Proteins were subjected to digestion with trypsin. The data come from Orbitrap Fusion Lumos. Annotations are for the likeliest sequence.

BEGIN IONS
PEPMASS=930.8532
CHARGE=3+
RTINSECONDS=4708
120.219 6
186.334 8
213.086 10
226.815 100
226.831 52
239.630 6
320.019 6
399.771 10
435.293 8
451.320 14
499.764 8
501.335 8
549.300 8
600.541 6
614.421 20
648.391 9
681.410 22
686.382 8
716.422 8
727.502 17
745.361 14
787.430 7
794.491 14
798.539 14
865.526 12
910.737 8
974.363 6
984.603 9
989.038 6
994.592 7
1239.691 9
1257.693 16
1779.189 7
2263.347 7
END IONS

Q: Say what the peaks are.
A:
451.320 y1
681.410 y3
794.491 y4
865.526 y5
501.335 b2
614.421 b3
727.502 b4
798.539 b5
984.603 b7
1257.693 b10
1239.691 b10-H2O

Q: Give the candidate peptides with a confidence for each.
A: (tmtpro)-PVILAADGSEPDLSQQALTEK(tmtpro) - confident, 99%

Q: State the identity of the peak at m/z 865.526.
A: What appears at m/z 865.526 is y5, namely the last 5 residues (ALTEK), charge 1+.

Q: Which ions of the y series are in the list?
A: y1, y3, y4 and y5.

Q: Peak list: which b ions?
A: b2, b3, b4, b5, b7 and b10.

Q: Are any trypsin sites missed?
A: No.